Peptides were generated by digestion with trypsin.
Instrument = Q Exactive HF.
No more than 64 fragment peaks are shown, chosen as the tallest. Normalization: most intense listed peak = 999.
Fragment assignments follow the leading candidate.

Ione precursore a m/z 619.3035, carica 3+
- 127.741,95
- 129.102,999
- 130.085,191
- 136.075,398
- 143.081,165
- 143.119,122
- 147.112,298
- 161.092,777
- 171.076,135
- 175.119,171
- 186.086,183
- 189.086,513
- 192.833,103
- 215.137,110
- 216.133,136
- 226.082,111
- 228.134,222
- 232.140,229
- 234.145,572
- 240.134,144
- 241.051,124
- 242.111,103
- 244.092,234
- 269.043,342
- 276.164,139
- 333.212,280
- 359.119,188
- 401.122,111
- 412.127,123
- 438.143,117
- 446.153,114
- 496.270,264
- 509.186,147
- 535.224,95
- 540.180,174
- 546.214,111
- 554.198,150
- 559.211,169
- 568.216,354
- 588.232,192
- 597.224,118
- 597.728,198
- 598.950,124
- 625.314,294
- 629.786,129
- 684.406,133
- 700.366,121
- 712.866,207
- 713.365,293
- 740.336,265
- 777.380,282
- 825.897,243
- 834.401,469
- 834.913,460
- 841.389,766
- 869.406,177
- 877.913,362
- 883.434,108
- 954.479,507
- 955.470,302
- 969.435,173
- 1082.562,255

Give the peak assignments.
147.112 -> y_1 +K, 234.145 -> y_2 +S, 333.212 -> y_3 +V, 496.270 -> y_4 +Y, 625.314 -> y_5 +E, 740.336 -> y_6 +D, 841.389 -> y_7 +T, 954.479 -> y_8 +L, 1082.562 -> y_9 +K, 712.866 -> y_12++ +DVQ, 777.380 -> y_13++ +E, 834.401 -> y_14++ +N, 877.913 -> y_15++ +S, 189.086 -> b_2 +TS, 129.102 -> y_1-H2O, 130.085 -> y_1-NH3, 216.133 -> y_2-H2O, 825.897 -> y_14-NH3++, 869.406 -> y_15-NH3++, 171.076 -> b_2-H2O, 161.092 -> a_2, 215.137 -> int(LT), 226.082 -> int(NE-H2O), 228.134 -> int(VQ), 244.092 -> int(NE), 359.119 -> int(NED), 509.186 -> int(TDEY), 136.075 -> Y immonium, 713.365 -> y_12++ M+1

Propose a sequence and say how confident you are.
TSNEDVQKLTDEYVSK - confident, 99%

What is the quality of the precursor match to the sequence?
Error +2.1 ppm vs. calculated m/z 619.3022.

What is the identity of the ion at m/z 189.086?
m/z 189.086, ion b_2, the first 2 residues (TS), charge 1+.

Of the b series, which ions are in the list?
b2.